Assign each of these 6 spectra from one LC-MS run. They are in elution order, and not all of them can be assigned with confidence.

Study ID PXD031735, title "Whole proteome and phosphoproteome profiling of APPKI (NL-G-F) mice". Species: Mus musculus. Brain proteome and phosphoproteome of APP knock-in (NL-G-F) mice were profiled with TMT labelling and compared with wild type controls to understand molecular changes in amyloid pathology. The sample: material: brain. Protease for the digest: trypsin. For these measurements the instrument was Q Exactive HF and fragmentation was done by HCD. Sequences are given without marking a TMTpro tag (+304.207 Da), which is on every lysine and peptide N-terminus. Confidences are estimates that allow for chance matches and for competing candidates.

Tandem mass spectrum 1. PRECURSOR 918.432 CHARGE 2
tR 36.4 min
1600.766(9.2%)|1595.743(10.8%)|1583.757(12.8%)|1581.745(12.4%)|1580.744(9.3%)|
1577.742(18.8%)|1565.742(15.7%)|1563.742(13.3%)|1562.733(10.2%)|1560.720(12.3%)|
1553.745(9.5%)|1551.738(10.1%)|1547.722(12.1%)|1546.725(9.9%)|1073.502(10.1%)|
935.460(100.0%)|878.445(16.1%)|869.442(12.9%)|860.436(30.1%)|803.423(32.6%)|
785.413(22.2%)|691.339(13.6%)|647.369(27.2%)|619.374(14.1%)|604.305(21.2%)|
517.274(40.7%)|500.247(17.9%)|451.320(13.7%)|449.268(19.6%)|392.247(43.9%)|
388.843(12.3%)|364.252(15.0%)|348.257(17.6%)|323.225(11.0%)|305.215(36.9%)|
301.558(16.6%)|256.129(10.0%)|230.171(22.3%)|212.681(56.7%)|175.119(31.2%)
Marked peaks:
175.119 → y1 +R
517.274 → y5
604.305 → y6 +S
691.339 → y7 +S
935.460 → y9 +PF
392.247 → b1 +S
449.268 → b2 +G
647.369 → b4 +PT
500.247 → y5-NH3
803.423 → b6-H3PO4
364.252 → a1
619.374 → a4
869.442 → parent-H3PO4++
256.129 → GPT internal
305.215 → whole tag
Rank 1: SGPTSS(ph)PFSSPASSR
Conf.: 0.80
Competing matches: SGPTS(ph)SPFSSPASSR 0.15
Too few site-determining ions to place the modification firmly.

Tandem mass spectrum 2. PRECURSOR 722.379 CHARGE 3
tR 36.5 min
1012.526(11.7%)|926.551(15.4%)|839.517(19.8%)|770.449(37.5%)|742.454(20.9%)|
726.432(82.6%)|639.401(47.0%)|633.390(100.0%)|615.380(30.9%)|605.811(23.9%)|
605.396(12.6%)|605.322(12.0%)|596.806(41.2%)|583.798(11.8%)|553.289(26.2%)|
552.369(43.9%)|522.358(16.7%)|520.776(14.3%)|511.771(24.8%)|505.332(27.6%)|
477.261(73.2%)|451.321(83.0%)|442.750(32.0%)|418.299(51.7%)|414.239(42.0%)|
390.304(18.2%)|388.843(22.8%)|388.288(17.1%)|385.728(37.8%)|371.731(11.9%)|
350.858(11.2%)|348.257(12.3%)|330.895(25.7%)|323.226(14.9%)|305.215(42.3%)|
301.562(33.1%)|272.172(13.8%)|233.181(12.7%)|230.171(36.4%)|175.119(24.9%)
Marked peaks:
451.321 → y1 +K
552.369 → y2 +T
639.401 → y3 +S
726.432 → y4 +S
839.517 → y5 +L
926.551 → y6 +S
418.299 → b1 +I
505.332 → b2 +S
633.390 → b3 +Q
770.449 → b4 +H
385.728 → b4++
414.239 → b5++ +G
442.750 → b6++ +G
615.380 → b3-H2O
477.261 → b7-H3PO4++
520.776 → b8-H3PO4++
390.304 → a1
605.396 → a3
742.454 → a4
305.215 → whole tag
Rank 1: ISQHGGS(ph)STSLSSTK
Conf.: 0.90
Competing matches: ISQHGGSS(ph)TSLSSTK 0.10
Too few site-determining ions to place the modification firmly.

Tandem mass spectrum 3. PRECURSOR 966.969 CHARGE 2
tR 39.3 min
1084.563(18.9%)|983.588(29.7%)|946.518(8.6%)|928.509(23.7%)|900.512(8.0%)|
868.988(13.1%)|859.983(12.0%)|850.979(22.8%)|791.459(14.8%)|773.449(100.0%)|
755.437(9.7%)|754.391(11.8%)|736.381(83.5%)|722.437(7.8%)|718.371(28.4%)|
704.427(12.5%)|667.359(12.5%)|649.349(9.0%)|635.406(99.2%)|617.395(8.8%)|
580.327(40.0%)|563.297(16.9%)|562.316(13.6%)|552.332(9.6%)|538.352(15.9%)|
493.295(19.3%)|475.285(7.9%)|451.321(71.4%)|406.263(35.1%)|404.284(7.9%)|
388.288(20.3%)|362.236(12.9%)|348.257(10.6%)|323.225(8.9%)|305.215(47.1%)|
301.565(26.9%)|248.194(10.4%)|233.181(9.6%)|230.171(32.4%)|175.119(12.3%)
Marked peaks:
451.321 → y1 +K
538.352 → y2 +S
635.406 → y3 +P
406.263 → b1 +T
493.295 → b2 +S
580.327 → b3 +S
667.359 → b4 +S
617.395 → y3-H2O
704.427 → y4-H3PO4
791.459 → y5-H3PO4
475.285 → b2-H2O
562.316 → b3-H2O
649.349 → b4-H2O
736.381 → b5-H3PO4
946.518 → b7-H3PO4
552.332 → a3
305.215 → whole tag
Rank 1: TSSSS(ph)PLSS(ph)PSK
Conf.: 0.65
Competing matches: TSSSS(ph)PLS(ph)SPSK 0.30
Too few site-determining ions to place the modification firmly.

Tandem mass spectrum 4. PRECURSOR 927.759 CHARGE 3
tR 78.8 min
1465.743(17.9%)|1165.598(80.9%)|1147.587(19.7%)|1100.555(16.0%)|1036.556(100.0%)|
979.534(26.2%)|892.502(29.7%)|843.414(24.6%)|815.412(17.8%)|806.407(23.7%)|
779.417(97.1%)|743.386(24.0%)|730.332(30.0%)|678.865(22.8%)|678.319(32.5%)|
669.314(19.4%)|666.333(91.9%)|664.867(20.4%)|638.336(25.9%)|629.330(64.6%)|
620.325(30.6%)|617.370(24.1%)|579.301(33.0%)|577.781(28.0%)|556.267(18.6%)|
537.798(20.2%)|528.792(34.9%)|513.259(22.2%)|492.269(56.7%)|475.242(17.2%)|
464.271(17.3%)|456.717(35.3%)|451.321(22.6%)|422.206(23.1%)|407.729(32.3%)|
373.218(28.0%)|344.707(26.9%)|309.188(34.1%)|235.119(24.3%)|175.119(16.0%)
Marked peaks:
175.119 → y1 +R
556.267 → y4 +PHM(ox)
730.332 → y6 +SS
1100.555 → y10
843.414 → b5
422.206 → b5++
492.269 → y4-CH4SO
579.301 → y5-CH4SO
666.333 → y6-CH4SO
779.417 → y7-CH4SO
892.502 → y8-CH4SO
979.534 → y9-CH4SO
1036.556 → y10-CH4SO
1165.598 → y11-CH4SO
1465.743 → y14-CH4SO
617.370 → b3-H3PO4
309.188 → b3-H3PO4++
344.707 → b4-H3PO4++
373.218 → b5-H3PO4++
456.717 → b6-H3PO4++
513.259 → b7-H3PO4++
577.781 → b8-H3PO4++
678.319 → b10-H3PO4++
815.412 → a5
Rank 1: RSS(ph)AGS(ph)LESNVEGSIISSPHM(ox)R
Conf.: 0.75
Competing matches: RS(ph)SAGS(ph)LESNVEGSIISSPHM(ox)R 0.20
Too few site-determining ions to place the modification firmly.

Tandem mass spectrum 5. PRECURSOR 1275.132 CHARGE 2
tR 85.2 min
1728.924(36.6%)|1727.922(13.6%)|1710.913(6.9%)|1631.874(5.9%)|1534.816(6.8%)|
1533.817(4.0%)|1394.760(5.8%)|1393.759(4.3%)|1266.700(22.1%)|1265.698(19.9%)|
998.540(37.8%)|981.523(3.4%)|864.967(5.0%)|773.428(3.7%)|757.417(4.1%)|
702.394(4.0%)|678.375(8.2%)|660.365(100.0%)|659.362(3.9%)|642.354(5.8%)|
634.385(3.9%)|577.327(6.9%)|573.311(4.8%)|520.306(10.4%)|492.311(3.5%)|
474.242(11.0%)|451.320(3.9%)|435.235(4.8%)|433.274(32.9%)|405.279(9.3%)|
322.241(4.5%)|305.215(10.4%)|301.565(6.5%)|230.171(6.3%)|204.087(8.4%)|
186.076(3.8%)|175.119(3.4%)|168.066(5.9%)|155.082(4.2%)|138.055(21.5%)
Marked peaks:
175.119 → y1 +R
474.242 → y6
573.311 → y7 +V
773.428 → y9 +SI
998.540 → y12 +PGA
1265.698 → y15 +PGI
1393.759 → y17 +GA
433.274 → b1 +Q
520.306 → b2 +S
577.327 → b3 +G
1533.817 → y19-CH4SO
1727.922 → y21-CH4SO
660.365 → b4-H3PO4
757.417 → b5-H3PO4
405.279 → a1
492.311 → a2
155.082 → PG internal
305.215 → whole tag
1266.700 → y15 13C
1394.760 → y17 13C
1534.816 → y19-CH4SO 13C
Rank 1: QSGT(ph)PPGM(ox)GAPGIPGASIVGGAGGR
Conf.: 0.98

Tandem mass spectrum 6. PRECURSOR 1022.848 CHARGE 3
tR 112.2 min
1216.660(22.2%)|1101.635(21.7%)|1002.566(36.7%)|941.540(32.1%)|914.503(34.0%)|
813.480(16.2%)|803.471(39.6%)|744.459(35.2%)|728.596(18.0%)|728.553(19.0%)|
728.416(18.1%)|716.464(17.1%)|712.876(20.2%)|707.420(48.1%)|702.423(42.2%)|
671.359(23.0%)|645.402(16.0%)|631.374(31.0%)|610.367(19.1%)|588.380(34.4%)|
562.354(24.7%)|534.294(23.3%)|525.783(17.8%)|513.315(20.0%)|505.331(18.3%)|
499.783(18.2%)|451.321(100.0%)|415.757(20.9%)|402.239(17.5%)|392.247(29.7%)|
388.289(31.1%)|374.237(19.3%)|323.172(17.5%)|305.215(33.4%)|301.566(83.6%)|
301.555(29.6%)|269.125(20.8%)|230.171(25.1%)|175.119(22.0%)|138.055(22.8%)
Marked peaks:
451.321 → y1 +K
588.380 → y2 +H
645.402 → y3 +G
702.423 → y4 +G
803.471 → y5 +T
402.239 → y5++
1002.566 → y7 +AQ
1101.635 → y8 +V
1216.660 → y9 +D
392.247 → b1 +S
505.331 → b2 +L
562.354 → b3 +G
914.503 → y6-NH3
631.374 → b4-H3PO4
744.459 → b5-H3PO4
305.215 → whole tag
Rank 1: SLGS(ph)LSQGS(ph)ANATVLDVAQTGGHK
Conf.: 0.40
Competing matches: SLGS(ph)LSQGSANAT(ph)VLDVAQTGGHK 0.25; SLGS(ph)LS(ph)QGSANATVLDVAQTGGHK 0.20; SLGSLS(ph)QGS(ph)ANATVLDVAQTGGHK 0.05
Too few site-determining ions to place the modification firmly.